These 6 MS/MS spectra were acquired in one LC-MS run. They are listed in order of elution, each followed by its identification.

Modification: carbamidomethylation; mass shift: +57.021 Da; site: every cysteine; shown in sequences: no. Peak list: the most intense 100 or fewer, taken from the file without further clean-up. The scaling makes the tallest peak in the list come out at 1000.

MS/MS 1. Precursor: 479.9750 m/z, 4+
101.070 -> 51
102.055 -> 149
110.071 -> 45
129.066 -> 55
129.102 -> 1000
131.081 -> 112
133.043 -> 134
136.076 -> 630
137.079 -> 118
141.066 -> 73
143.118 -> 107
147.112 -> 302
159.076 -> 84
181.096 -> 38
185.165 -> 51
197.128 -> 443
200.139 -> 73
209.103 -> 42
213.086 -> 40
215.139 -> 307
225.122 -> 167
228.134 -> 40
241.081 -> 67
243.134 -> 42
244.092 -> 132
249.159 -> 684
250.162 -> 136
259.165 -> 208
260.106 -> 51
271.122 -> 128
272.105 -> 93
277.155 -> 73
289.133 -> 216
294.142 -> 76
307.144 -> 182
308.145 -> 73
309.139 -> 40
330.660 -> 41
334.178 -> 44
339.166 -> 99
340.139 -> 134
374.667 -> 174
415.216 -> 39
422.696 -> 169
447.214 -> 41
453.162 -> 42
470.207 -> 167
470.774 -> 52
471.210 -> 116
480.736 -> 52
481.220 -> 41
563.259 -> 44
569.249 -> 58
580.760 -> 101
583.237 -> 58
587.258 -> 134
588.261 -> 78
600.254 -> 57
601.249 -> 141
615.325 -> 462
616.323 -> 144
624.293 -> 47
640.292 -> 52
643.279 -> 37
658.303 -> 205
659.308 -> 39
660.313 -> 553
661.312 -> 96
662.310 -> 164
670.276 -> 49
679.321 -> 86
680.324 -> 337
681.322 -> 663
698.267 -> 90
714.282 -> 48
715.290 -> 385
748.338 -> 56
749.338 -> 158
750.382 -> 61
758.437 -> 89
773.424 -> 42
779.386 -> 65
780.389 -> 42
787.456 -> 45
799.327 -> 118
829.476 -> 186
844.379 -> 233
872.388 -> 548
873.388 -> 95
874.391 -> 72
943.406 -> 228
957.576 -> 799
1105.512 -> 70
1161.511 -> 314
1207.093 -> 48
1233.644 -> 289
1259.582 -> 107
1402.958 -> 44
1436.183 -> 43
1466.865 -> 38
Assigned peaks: y(1) +K 147.11; y(4) +CQQ 563.26; y(5) +P 660.31; y(5)^2 330.66; y(7) +PD 872.39; y(9)^2 +CK 580.76; y(10) +V 1259.58; b(2) +AK 200.14; b(5) +EEE 587.26; b(5)^2 294.14; b(6) +A 658.30; y(1)-H2O 129.10; y(5)-NH3 643.28; b(5)-H2O 569.25; b(6)-H2O 640.29; Q immonium 101.07; E immonium 102.06; C(cam) immonium 133.04; b(5) iso1 588.26; b(6) iso1 659.31; y(5) iso1 661.31; y(7) iso1 873.39; y(7) iso2 874.39
Peptide call: AKEEEAVCKPDPCQQK, confident, 99%
Error: -3.1 ppm | Backbone bonds with an ion: 8 of 15 | Stretches of unproven order: A1-K2, C8-K9, P10-D11, C13-Q15

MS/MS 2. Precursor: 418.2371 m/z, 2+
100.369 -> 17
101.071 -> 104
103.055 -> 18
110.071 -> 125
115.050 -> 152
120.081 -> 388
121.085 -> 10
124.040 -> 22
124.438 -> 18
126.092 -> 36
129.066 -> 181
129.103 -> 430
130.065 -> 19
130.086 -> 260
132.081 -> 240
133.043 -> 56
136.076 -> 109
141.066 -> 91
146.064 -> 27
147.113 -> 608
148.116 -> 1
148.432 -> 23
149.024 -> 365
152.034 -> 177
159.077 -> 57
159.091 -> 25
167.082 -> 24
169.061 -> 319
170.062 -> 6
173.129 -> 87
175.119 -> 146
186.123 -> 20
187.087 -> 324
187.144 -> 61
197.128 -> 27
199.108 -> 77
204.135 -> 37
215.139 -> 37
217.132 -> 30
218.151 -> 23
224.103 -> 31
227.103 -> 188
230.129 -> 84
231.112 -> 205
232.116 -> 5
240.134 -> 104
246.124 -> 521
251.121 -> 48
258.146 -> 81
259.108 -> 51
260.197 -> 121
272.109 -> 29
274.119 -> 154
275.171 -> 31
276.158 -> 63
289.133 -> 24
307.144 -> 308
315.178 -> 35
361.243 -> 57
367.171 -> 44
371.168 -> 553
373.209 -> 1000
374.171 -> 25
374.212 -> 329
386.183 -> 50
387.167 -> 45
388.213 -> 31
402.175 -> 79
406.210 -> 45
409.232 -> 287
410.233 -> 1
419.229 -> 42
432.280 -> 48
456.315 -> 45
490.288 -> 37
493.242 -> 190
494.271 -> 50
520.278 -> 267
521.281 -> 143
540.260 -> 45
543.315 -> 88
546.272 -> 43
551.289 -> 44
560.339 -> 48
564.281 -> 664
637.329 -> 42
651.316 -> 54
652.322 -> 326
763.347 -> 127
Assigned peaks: y(1) +K 147.11; y(2) +L 260.20; y(3) +T 361.24; y(4) +A 432.28; y(5) +Q 560.34; y(1)-H2O 129.10; y(1)-NH3 130.09; y(5)-NH3 543.32; b(2)-NH3 259.11; b(3)-H2O 386.18; b(3)-NH3 387.17; a(1) 101.07; p-H2O^2 409.23; F immonium 120.08; F immonium iso1 121.09; y(1) iso1 148.12
Peptide call: QFQATLK, confident, 99%
Error: -0.4 ppm | Backbone bonds with an ion: 5 of 6 | Stretches of unproven order: Q1-F2

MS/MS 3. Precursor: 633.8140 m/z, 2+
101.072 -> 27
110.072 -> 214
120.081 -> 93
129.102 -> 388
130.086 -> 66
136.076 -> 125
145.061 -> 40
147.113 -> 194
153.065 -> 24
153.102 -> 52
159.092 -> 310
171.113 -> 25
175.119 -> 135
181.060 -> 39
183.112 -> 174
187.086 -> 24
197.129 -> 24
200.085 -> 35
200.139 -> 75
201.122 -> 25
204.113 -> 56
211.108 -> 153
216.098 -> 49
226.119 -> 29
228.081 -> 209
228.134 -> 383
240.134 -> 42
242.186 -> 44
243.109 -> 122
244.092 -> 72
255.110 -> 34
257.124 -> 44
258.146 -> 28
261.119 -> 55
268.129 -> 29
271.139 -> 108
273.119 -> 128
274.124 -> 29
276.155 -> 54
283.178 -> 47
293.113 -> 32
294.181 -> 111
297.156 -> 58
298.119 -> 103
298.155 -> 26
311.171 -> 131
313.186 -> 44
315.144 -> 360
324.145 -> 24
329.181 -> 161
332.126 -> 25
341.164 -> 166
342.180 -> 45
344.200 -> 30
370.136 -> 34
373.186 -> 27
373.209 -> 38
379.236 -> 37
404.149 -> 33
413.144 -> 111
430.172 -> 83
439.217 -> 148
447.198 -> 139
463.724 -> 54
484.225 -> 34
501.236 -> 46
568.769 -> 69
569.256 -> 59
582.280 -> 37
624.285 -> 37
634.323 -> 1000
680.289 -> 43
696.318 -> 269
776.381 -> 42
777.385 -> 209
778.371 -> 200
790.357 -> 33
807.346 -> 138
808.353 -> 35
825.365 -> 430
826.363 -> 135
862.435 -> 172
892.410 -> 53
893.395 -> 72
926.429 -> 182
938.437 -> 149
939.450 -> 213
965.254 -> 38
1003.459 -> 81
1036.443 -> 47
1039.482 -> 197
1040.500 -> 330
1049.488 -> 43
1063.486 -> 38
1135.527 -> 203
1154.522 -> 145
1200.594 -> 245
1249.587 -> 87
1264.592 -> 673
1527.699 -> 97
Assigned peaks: y(1) +K 147.11; y(2) +E 276.16; y(3) +Y 439.22; y(5) +QE 696.32; y(6) +E 825.37; y(7) +L 938.44; y(8) +T 1039.48; b(2) +LN 228.13; b(3) +T 329.18; y(1)-H2O 129.10; y(1)-NH3 130.09; y(2)-H2O 258.15; y(6)-H2O 807.35; y(9)-H2O 1135.53; b(2)-NH3 211.11; b(3)-H2O 311.17; a(2) 200.14; Q immonium 101.07; Y immonium 136.08; y(6)-H2O iso1 808.35; y(6) iso1 826.36
Peptide call: LNTLEQEYEK, confident, 99%
Error: -0.4 ppm | Backbone bonds with an ion: 7 of 9 | Stretches of unproven order: L1-N2, Q6-E7

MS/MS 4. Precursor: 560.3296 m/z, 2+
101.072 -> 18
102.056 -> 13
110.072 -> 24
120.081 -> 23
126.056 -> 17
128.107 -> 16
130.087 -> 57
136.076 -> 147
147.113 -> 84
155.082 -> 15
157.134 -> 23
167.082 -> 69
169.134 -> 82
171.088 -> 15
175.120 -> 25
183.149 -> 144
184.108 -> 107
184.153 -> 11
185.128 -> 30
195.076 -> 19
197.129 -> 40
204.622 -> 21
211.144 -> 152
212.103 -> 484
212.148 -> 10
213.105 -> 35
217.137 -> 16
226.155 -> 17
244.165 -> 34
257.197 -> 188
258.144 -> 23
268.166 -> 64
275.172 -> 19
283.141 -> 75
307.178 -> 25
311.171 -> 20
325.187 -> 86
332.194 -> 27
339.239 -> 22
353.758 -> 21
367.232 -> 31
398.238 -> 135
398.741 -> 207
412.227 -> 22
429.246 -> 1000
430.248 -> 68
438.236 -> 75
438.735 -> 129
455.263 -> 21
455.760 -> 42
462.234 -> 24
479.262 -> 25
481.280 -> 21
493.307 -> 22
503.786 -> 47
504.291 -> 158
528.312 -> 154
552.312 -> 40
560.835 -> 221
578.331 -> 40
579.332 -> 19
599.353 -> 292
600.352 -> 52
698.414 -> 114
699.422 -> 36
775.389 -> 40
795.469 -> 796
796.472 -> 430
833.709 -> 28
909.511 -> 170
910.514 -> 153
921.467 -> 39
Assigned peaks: y(1) +K 147.11; y(2) +Q 275.17; y(3) +G 332.19; y(4) +P 429.25; y(5) +V 528.31; y(6) +A 599.35; y(7) +V 698.41; y(8) +P 795.47; y(8)^2 398.24; y(9) +N 909.51; y(9)^2 455.26; y(10)^2 +P 503.79; b(2) +LP 211.14; b(3) +N 325.19; y(1)-NH3 130.09; y(2)-NH3 258.14; y(4)-NH3 412.23; b(3)-H2O 307.18; b(5)-NH3 504.29; a(2) 183.15; PG internal 155.08; PV-CO internal 169.13; PN-CO internal 184.11; PV internal 197.13; PN internal 212.10; PVA internal 268.17; PGQ internal 283.14; NPV internal 311.17; PVAV internal 367.23; PNPVA internal 479.26; PNPVAV internal 578.33; Q immonium 101.07; a(2) iso1 184.15; b(2) iso1 212.15; PN internal iso1 213.11; y(4) iso1 430.25; PNPVAV internal iso1 579.33; y(6) iso1 600.35; y(7) iso1 699.42; y(8) iso1 796.47; y(9) iso1 910.51
Peptide call: LPNPVAVPGQK, confident, 99%
Error: -0.1 ppm | Backbone bonds with an ion: 10 of 10 | Stretches of unproven order: none

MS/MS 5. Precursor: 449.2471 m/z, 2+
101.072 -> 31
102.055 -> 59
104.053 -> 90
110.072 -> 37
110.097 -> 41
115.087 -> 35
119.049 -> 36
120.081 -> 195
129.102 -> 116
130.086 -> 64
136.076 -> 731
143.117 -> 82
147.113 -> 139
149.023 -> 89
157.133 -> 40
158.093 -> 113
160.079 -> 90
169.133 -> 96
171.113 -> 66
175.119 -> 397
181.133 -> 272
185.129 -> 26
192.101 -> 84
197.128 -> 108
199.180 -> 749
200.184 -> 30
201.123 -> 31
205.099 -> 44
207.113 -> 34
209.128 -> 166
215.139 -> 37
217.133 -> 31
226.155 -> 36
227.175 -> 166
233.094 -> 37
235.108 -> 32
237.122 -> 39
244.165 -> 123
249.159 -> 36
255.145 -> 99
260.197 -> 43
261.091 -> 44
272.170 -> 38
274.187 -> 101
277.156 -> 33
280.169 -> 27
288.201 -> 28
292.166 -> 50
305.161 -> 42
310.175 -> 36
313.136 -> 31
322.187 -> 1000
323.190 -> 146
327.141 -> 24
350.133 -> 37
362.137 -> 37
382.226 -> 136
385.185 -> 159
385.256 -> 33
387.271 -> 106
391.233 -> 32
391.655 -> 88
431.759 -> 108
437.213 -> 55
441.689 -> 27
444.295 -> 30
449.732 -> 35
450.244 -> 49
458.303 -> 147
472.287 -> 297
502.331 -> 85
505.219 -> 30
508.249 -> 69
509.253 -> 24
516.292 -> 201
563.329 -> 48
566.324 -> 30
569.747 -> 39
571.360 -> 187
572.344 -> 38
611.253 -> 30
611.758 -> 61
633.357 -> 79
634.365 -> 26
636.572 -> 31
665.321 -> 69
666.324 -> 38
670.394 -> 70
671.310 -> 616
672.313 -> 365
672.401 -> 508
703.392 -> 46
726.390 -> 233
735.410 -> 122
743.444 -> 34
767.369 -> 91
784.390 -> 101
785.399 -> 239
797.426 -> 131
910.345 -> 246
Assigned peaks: y(1) +R 175.12; y(2) +F 322.19; y(3) +D 437.21; y(4) +A 508.25; y(5) +Y 671.31; y(6) +L 784.39; b(2) +IL 227.18; y(1)-NH3 158.09; y(2)-NH3 305.16; y(6)-NH3 767.37; a(2) 199.18; YAD internal 350.13; F immonium 120.08; Y immonium 136.08; a(2) iso1 200.18; y(2) iso1 323.19; y(4) iso1 509.25; y(5) iso1 672.31
Peptide call: ILYADFR, confident, 99%
Error: +4.5 ppm | Backbone bonds with an ion: 6 of 6 | Stretches of unproven order: none

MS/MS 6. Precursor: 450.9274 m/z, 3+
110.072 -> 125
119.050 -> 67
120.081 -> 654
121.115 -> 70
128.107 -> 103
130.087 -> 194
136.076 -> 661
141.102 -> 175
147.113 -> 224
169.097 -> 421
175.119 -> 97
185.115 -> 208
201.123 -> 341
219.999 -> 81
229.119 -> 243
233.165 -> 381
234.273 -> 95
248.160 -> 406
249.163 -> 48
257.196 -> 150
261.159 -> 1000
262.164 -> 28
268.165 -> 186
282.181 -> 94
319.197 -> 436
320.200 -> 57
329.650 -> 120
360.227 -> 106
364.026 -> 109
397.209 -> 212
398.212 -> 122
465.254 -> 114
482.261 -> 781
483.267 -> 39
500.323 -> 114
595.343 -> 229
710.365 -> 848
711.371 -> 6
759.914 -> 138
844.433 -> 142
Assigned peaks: y(1) +K 147.11; y(2) +T 248.16; y(3) +A 319.20; y(4) +Y 482.26; y(5) +L 595.34; y(6) +D 710.37; b(2) +IF 261.16; b(3) +V 360.23; y(1)-NH3 130.09; a(2) 233.17; PA-CO internal 141.10; PA internal 169.10; ID-CO internal 201.12; ID internal 229.12; VPA internal 268.17; PAI internal 282.18; PAID internal 397.21; F immonium 120.08; Y immonium 136.08; y(2) iso1 249.16; b(2) iso1 262.16; y(3) iso1 320.20; PAID internal iso1 398.21; y(4) iso1 483.27; y(6) iso1 711.37
Peptide call: IFVPAIDLYATK, confident, 99%
Error: +0.7 ppm | Backbone bonds with an ion: 8 of 11 | Stretches of unproven order: I1-F2, P4-I6

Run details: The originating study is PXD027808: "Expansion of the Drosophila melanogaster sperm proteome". The sample material stems from Drosophila melanogaster. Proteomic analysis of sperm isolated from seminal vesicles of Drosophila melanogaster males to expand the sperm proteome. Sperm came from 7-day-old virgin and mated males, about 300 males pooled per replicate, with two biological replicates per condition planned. Sample details: strain: w1118; material: sperm from seminal vesicles; time: 7 days old; medium: cornmeal medium. The proteins had been digested by trypsin. The spectra were recorded on Q Exactive.